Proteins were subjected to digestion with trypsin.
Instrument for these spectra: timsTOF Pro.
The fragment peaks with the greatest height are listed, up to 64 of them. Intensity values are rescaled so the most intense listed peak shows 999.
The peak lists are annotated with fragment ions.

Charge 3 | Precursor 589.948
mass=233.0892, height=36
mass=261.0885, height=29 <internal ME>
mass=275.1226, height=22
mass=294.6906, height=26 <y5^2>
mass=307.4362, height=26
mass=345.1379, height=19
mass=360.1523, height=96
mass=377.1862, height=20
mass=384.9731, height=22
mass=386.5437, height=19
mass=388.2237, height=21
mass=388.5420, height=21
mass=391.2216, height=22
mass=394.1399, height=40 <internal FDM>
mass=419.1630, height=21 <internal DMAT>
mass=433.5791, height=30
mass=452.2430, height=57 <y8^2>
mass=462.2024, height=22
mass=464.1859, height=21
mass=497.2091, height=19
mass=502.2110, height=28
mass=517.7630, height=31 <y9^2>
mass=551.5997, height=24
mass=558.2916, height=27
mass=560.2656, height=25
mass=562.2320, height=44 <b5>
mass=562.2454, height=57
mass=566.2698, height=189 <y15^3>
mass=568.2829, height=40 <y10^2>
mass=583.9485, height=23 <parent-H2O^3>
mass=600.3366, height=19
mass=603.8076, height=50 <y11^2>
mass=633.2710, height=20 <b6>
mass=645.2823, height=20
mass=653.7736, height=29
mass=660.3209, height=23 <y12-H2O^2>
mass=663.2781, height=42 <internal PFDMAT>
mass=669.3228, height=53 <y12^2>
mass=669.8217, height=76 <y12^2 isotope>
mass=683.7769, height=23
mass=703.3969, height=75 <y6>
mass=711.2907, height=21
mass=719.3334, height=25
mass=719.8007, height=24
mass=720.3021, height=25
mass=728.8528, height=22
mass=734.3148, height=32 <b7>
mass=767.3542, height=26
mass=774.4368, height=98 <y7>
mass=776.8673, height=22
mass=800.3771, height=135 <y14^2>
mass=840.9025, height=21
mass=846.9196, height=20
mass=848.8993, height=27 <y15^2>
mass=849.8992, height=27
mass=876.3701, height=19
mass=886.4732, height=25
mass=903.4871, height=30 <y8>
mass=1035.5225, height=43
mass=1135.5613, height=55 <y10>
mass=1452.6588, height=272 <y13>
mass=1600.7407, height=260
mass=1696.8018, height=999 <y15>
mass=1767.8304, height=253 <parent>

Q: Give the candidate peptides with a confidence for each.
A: APFDMATMEADKEAIK
ID confidence: 0.99
Competing matches: nothing close